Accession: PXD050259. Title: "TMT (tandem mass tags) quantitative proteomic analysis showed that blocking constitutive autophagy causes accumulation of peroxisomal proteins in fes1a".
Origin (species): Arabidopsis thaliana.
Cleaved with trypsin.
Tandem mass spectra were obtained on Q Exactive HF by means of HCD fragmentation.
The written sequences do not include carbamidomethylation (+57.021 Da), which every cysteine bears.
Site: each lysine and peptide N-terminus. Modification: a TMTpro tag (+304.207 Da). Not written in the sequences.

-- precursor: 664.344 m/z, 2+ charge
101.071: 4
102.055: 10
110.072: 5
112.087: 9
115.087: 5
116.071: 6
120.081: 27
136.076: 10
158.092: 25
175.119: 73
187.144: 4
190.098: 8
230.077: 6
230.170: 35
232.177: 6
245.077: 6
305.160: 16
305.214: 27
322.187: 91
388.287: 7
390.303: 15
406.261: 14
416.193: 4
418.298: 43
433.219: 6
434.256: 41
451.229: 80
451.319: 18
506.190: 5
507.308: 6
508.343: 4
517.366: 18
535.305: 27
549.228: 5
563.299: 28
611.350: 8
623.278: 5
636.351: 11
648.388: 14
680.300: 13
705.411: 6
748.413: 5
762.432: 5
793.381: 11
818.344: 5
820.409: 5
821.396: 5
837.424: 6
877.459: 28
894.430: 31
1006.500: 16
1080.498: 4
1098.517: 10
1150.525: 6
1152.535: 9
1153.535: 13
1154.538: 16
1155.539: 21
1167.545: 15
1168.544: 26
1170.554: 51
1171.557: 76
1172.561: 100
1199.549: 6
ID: ETIGGDEFR
Estimated probability: 0.99
Modifications: only the fixed ones
Molecular formula: C51[13C]7H91N13[15N]2O20
Monoisotopic mass: 1326.6740 Da
Explained intensity: 49%
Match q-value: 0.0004
Precursor neutral mass: 1326.673 Da
Order not fixed by the main ion series: none
Explained peaks:
* 102.055 = imm E
* 112.087 = imm R-NH3
* 120.081 = imm F
* 158.092 = y1-NH3
* 175.119 = y1
* 230.077 = GGD internal
* 245.077 = DE internal
* 305.160 = y2-NH3
* 305.214 = whole tag
* 322.187 = y2
* 406.261 = a1
* 433.219 = y3-H2O
* 434.256 = b1
* 451.229 = y3
* 507.308 = a2
* 535.305 = b2
* 549.228 = y4-NH3
* 623.278 = y5
* 648.388 = b3
* 680.300 = y6
* 705.411 = b4
* 762.432 = b5
* 793.381 = y7
* 877.459 = b6
* 894.430 = y8
* 1006.500 = b7